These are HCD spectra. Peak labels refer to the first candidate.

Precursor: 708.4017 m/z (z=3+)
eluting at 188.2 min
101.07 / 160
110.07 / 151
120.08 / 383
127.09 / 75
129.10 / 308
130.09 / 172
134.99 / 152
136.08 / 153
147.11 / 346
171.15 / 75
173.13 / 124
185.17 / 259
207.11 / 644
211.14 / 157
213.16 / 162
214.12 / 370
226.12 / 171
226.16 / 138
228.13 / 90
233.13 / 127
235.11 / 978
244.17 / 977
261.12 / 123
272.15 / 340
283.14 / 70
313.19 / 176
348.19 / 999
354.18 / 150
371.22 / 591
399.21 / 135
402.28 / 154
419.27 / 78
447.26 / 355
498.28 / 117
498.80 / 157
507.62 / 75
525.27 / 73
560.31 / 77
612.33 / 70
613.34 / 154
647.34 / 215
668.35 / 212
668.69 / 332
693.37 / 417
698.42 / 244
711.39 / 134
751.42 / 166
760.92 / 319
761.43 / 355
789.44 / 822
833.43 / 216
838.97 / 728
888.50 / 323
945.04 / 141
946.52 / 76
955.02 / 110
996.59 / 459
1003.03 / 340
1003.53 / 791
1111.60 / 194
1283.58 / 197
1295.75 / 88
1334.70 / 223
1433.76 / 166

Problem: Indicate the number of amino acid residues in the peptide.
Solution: 20 residues long.

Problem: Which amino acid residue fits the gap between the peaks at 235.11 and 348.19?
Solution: The observed gap, 113.08, agrees with the residue mass of leucine or isoleucine (L/I), 113.08.

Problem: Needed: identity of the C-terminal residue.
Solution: Residue: lysine (K).

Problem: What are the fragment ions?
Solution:
147.11	y1 +K
244.17	y2 +P
996.59	y9
498.80	y9(2+)
1111.60	y10 +D
760.92	y14(2+)
789.44	y15(2+) +G
838.97	y16(2+) +V
888.50	y17(2+) +V
235.11	b2 +SF
348.19	b3 +L
447.26	b4 +V
129.10	y1-18
130.09	y1-17
226.16	y2-18
207.11	a2
419.27	a4
185.17	internal-LV-28
213.16	internal-LV
226.12	internal-PQ
283.14	internal-GPQ
313.19	internal-QAL
354.18	internal-GPQA
525.27	internal-PQALD
101.07	imm(Q)
120.08	imm(F)
761.43	y14(2+)+i

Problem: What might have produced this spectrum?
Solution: {"SFLVVGPQALDPVVRDSVPK": "very high"}

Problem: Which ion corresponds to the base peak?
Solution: Assignment for m/z 348.19: b3, i.e. the first 3 residues (SFL), charge 1+.

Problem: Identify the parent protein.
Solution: Haloacid dehalogenase-like hydrolase domain-containing protein 3 (HDHD3, Q9BSH5), residues 208 to 227.